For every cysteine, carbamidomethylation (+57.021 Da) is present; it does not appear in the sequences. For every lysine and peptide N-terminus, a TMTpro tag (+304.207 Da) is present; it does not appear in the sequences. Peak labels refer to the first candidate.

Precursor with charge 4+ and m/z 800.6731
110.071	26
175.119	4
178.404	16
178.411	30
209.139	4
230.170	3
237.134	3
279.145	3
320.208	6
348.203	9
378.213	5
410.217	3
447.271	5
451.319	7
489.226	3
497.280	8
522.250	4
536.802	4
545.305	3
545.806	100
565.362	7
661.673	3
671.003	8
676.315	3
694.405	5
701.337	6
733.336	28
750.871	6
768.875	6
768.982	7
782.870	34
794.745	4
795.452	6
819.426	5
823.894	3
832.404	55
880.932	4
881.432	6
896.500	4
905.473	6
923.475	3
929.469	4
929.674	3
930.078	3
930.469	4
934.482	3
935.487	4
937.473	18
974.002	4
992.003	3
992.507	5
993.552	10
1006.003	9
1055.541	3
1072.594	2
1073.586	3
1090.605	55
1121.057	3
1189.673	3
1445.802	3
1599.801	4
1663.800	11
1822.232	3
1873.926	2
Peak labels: y1 at 451.319; y2 at 565.362; y3 at 694.405; y4 at 795.452; y5 at 896.500; y6 at 993.552; y6²⁺ at 497.280; y7 at 1090.605; y7²⁺ at 545.806; y8 at 1189.673; b4 at 819.426; b4²⁺ at 410.217; b9²⁺ at 676.315; b10²⁺ at 733.336; b11²⁺ at 782.870; b12 at 1663.800; b12²⁺ at 832.404; b13²⁺ at 880.932; b14 at 1873.926; b14²⁺ at 937.473; b15²⁺ at 1006.003; b15³⁺ at 671.003; b16²⁺ at 1055.541; y7-H2O at 1072.594; y7-NH3 at 1073.586; y7-H2O²⁺ at 536.802; b12-CH4SO at 1599.801; b12-NH3²⁺ at 823.894; int(HV-CO) at 209.139; int(HV) at 237.134; int(PIH) at 348.203; int(VPIH) at 447.271; imm. H at 110.071; b13²⁺+i at 881.432
Candidates:
* RENDM[Oxidation]SPSNNVVPIHVPPTTENK (98%)
Calculated mass: 3198.6589 Da | Precursor mass error: +1.4 ppm | Intensity explained: 74% | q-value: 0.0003 | Protein match: Ras-related protein Rab-11A (RAB11A, P62491) | Precursor neutral mass: 3198.663 Da

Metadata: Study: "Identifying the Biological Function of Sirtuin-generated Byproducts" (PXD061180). Material from Homo sapiens was analysed. Sample details: strain: HCT116; material: cell lysate; extract: soluble fraction after 48-58 °C heat gradient; multiplexed treatments: water control, O-acetyl-ADP-ribose, ADP-ribose, nicotinamide, NAD, AMP (1 mM each). Digestion enzyme: trypsin. The peptide ions were fragmented by HCD; the mass spectrometer was Orbitrap Fusion Lumos.